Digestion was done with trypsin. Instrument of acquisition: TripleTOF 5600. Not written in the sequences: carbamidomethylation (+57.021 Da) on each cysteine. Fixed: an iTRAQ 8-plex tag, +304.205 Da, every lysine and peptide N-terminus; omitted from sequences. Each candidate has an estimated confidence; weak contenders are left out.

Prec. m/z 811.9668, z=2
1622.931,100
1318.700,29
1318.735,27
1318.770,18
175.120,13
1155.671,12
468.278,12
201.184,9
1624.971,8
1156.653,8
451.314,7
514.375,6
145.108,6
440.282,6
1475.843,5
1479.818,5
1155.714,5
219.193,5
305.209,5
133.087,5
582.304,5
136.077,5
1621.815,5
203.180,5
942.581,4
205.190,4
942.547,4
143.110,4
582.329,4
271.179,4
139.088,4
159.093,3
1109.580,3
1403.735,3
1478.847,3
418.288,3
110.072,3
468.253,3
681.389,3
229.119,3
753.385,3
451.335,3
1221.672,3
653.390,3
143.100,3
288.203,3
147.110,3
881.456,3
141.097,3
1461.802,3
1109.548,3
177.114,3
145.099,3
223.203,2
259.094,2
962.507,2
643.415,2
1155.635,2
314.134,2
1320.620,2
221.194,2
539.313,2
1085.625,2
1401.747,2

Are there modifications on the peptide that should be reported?
Modifications to report: none.

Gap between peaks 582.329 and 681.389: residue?
With a residue mass of 99.068, valine (V) matches the gap of 99.060.

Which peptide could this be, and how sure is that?
YNVEAVELLIR
Match confidence: 0.99

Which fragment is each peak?
* 136.077 = immonium Y
* 175.120 = y1
* 271.179 = y2-NH3
* 288.203 = y2
* 440.282 = a1
* 468.278 = b1
* 514.375 = y4
* 582.329 = b2
* 643.415 = y5
* 653.390 = a3
* 681.389 = b3
* 881.456 = b5
* 942.547 = y8
* 962.507 = b6-H2O
* 1109.580 = b7
* 1155.671 = y10
* 1318.735 = b9-NH3

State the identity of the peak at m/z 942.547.
That's y8 at m/z 942.547, in other words the last 8 residues (EAVELLIR), charge 1+.

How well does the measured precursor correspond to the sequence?
By calculation the m/z is 811.9746, which means an error of -9.6 ppm.